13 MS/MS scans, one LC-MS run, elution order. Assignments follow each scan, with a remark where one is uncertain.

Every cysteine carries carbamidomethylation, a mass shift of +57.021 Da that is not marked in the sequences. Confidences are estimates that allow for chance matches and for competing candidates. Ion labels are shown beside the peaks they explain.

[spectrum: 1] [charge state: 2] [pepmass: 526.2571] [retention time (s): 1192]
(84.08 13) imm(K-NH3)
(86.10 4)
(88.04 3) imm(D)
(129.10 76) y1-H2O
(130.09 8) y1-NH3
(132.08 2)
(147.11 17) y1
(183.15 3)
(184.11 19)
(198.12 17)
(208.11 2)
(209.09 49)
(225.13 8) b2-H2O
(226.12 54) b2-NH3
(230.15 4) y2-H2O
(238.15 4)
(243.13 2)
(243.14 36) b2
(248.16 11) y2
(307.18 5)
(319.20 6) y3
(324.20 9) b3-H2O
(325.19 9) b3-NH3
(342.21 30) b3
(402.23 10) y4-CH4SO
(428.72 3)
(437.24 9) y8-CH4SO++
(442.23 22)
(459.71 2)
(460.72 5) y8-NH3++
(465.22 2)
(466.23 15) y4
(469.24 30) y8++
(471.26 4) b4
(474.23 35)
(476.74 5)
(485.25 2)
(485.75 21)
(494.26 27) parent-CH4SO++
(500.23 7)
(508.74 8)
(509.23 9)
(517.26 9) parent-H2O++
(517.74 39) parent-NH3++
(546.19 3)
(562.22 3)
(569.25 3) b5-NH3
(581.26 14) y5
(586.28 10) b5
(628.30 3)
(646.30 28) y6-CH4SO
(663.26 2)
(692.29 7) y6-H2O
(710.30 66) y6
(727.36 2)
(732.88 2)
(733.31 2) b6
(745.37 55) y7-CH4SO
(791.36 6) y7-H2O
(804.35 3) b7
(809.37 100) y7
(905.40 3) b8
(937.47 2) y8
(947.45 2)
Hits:
1. NKVEDM(+15.99)ATK	confident, 99%

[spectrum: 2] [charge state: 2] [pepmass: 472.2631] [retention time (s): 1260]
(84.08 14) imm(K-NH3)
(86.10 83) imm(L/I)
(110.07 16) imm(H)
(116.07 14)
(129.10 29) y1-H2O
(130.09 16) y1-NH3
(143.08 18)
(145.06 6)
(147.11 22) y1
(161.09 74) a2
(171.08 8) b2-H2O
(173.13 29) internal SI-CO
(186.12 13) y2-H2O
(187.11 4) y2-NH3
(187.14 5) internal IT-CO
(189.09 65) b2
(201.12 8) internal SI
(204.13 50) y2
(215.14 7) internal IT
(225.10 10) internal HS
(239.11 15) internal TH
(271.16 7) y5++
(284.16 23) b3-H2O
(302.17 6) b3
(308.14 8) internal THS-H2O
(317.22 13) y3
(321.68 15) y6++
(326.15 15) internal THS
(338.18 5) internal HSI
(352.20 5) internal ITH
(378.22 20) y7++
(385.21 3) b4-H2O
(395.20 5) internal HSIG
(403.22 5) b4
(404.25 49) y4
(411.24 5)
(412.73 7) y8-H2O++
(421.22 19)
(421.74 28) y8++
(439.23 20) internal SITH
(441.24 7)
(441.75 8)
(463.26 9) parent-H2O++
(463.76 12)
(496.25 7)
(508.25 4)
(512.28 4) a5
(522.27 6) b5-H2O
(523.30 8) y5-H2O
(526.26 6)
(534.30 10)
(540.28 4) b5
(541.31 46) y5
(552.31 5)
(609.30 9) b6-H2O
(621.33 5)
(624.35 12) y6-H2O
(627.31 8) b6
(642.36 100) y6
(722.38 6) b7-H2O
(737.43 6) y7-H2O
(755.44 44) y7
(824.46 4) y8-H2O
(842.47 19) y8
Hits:
1. TSITHSIGK	confident, 99%

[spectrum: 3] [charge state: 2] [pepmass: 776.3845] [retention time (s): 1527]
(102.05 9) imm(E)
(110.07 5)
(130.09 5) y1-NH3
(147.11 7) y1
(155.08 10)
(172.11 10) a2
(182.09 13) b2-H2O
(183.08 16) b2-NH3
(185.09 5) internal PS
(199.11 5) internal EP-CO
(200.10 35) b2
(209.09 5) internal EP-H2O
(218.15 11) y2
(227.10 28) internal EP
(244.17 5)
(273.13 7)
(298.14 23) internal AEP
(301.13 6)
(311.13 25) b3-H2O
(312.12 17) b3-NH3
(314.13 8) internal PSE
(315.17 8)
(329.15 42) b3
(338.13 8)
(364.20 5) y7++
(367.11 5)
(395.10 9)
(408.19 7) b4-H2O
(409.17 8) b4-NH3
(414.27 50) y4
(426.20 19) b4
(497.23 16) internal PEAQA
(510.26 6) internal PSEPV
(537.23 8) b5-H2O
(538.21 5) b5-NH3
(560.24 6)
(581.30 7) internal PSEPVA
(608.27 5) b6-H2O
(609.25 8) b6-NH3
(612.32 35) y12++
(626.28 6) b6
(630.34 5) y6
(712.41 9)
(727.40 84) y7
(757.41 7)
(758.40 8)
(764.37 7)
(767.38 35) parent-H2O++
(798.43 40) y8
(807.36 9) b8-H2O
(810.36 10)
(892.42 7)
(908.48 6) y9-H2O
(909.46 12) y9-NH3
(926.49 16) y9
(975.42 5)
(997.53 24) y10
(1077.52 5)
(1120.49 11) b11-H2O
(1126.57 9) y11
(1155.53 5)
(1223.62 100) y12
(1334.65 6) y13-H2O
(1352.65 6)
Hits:
1. QAEPEAQAPSEPVAK	confident, 99%

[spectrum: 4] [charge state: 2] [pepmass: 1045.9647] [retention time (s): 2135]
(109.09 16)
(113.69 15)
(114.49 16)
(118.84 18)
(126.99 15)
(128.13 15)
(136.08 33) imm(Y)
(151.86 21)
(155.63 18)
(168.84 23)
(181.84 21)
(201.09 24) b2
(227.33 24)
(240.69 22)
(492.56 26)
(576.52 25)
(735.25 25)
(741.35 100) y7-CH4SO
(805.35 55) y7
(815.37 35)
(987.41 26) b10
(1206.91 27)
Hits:
1. AEYSIDGGGHWLPM(+15.99)NNEGK	tentative, 60%

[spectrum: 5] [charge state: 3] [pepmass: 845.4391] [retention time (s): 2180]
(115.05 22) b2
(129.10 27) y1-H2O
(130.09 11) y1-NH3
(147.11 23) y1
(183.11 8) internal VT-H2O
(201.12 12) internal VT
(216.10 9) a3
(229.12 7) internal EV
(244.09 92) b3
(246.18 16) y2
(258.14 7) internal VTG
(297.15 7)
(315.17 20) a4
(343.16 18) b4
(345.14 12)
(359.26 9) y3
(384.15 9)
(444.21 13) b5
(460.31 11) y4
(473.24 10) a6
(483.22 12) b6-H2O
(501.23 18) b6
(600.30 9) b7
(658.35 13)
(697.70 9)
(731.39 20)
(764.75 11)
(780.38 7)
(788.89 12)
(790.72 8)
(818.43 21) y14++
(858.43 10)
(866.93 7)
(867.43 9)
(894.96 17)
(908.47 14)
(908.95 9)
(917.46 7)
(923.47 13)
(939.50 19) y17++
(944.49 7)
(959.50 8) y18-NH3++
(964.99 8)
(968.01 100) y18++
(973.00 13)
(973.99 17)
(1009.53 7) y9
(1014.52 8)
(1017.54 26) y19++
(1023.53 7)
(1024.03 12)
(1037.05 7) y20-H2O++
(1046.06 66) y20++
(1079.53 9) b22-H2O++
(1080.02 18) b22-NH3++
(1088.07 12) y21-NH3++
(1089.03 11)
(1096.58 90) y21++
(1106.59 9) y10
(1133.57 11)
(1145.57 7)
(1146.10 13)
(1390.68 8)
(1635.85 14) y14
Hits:
1. GGEVTGVGGGKPFREPTPYGMTLVK	confident, 99%

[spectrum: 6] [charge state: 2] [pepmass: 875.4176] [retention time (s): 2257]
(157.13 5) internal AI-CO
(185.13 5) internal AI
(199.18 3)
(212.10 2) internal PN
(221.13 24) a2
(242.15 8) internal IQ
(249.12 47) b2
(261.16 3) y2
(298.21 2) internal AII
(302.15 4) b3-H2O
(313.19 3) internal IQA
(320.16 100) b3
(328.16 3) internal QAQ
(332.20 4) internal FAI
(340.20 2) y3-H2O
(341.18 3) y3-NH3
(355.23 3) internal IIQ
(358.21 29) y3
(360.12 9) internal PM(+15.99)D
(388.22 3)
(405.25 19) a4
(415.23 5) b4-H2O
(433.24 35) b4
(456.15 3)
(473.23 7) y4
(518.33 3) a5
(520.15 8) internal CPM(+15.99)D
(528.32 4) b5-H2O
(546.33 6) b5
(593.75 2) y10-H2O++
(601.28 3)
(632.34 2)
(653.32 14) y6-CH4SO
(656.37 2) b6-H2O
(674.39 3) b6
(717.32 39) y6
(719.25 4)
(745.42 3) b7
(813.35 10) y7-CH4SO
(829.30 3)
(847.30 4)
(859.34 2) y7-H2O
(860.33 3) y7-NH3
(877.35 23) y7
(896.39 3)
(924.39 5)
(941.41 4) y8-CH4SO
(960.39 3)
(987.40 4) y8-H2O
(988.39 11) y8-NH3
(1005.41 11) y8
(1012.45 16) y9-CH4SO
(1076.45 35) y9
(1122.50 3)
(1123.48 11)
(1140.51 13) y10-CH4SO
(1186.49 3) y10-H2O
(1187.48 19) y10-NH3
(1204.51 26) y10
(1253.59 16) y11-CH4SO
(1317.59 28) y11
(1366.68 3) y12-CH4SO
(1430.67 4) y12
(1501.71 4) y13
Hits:
1. TFAIIQAQCPM(+15.99)DPNK	confident, 99%

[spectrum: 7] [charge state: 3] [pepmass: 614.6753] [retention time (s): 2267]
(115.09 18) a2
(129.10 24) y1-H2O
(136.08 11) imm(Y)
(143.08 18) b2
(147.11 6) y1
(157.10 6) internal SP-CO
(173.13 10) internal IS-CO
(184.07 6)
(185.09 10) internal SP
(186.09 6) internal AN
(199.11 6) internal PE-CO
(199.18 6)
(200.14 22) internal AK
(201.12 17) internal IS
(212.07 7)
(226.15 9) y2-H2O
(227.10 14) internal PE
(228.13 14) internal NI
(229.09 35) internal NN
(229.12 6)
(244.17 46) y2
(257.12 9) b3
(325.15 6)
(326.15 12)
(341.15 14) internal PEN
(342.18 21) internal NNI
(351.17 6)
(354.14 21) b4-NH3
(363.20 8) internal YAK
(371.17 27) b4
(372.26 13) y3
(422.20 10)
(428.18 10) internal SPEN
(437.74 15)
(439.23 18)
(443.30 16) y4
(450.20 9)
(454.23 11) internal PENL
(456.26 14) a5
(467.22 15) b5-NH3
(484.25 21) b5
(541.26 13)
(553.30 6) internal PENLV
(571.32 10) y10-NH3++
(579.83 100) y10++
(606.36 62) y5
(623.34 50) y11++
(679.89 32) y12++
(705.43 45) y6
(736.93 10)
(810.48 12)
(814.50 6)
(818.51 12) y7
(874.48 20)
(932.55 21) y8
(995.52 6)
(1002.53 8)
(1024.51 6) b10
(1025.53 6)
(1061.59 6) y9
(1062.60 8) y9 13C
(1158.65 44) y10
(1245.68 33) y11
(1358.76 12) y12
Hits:
1. AANNIISPENLVYAKPK	confident, 99%

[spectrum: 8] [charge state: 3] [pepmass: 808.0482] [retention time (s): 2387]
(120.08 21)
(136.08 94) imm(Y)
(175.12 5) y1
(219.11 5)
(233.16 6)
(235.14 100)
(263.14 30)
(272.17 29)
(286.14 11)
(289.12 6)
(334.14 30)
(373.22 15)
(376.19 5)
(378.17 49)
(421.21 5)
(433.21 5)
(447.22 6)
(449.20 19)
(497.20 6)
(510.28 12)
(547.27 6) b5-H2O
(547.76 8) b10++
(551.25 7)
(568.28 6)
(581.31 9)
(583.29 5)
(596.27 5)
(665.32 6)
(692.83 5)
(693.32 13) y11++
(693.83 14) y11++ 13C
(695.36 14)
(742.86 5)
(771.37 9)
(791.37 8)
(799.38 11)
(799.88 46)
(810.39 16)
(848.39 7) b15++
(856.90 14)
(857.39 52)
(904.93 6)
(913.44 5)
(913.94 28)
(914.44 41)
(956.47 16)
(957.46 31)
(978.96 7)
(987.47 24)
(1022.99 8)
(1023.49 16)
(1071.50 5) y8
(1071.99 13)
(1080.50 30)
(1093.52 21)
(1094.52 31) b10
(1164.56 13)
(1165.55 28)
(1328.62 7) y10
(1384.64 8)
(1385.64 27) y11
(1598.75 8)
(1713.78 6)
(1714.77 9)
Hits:
1. ALHNETGKWGEQLACEYLM(+15.99)R	tentative, 50%

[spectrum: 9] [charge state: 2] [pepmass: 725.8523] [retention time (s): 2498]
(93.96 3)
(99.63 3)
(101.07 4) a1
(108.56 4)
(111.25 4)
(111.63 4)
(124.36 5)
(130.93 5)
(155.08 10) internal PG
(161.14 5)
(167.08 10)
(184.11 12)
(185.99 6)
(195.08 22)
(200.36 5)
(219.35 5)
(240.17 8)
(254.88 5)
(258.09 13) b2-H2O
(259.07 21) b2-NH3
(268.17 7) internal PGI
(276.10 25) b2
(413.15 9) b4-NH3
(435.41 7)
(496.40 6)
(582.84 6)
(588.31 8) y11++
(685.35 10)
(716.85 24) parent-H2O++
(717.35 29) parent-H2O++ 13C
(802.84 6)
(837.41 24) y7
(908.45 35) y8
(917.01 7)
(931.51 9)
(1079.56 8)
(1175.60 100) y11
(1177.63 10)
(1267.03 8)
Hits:
1. QM(+15.99)PGIAAFSDELR	fairly confident, 90%

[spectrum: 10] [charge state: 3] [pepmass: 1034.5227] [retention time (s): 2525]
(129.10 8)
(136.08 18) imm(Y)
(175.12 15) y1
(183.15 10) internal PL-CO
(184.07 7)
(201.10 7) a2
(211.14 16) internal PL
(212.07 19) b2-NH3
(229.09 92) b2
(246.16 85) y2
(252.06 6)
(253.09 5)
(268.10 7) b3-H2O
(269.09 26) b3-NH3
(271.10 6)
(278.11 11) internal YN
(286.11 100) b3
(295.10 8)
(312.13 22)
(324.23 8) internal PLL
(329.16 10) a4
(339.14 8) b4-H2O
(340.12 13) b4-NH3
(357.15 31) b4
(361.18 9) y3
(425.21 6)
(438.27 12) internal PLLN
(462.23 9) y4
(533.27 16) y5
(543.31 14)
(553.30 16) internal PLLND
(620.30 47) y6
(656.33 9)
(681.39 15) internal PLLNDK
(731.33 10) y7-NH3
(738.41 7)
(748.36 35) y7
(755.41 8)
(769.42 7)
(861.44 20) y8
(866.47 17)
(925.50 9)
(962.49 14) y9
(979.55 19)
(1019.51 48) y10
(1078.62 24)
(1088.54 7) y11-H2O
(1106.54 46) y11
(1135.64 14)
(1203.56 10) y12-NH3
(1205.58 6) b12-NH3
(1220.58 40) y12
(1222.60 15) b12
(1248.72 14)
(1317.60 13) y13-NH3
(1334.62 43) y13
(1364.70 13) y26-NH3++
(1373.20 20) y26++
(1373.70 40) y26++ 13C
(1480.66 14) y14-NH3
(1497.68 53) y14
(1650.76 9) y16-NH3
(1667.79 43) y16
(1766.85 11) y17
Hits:
1. NNGAPLLNDKGQLVGIYNNSGTLQSATDAR	confident, 99%

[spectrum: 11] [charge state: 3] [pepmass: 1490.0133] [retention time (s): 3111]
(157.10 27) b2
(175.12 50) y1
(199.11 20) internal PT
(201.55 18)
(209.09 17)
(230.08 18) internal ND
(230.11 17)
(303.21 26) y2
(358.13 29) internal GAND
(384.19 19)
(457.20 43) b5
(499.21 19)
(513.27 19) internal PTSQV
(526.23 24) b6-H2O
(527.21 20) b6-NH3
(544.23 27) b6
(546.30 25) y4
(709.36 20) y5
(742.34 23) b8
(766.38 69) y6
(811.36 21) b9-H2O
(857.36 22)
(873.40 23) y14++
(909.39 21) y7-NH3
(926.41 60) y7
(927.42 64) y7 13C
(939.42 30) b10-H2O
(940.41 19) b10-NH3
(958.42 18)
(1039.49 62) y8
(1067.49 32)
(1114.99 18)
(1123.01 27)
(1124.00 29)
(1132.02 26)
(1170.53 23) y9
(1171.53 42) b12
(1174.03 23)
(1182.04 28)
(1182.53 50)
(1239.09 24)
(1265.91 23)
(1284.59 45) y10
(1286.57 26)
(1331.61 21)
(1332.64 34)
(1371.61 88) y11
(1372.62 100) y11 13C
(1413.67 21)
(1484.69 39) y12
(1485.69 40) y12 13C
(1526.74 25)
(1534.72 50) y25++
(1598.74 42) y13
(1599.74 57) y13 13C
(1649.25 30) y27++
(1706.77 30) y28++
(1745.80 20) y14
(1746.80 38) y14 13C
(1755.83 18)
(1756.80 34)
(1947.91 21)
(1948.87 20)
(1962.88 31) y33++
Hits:
1. VGANDSPTSQVDNDNKYW(+15.99)IAQGQAM(+15.99)FNLSNMLCGYNEKR	fairly confident, 90%

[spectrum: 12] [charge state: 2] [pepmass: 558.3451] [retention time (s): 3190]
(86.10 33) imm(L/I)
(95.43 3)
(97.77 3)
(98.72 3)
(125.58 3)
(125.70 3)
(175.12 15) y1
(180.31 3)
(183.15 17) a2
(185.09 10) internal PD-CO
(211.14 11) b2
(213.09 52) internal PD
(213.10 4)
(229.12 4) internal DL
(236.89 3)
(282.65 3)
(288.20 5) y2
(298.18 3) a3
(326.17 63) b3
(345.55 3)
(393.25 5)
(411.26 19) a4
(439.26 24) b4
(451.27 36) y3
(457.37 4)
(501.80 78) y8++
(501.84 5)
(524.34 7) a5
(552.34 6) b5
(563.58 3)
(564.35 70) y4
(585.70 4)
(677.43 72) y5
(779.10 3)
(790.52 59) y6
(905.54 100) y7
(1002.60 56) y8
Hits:
1. LPDLLIYIR	confident, 99%

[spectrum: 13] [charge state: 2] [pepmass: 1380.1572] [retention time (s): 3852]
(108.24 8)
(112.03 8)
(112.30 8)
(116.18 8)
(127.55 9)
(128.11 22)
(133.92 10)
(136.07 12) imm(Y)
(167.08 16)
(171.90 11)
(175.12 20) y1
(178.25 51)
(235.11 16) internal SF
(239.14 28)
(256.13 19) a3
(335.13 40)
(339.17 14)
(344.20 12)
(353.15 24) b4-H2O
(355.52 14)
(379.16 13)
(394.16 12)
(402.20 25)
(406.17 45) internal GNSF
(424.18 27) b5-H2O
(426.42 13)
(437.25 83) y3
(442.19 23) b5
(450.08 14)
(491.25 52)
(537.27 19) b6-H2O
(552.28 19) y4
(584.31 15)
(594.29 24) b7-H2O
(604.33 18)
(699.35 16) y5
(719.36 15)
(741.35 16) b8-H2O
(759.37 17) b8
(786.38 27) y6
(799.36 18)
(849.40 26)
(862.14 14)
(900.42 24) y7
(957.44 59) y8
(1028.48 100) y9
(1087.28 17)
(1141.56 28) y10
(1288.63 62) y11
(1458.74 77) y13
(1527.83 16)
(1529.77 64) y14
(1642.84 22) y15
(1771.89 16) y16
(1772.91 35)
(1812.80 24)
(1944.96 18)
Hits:
1. EGPSALGFGGDELAGLFIAGNSFDYVR	fairly confident, 90%

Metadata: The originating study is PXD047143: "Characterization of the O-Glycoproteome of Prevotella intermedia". The sample under study is from Prevotella intermedia ATCC 25611 = DSM 20706. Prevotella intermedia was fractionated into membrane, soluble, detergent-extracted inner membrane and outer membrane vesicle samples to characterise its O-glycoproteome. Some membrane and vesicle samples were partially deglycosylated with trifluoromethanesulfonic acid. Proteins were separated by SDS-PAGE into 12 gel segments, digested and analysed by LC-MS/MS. Sample conditions: strain: ATCC 25611. The protease used was trypsin. Instrument of acquisition: Orbitrap Fusion Lumos.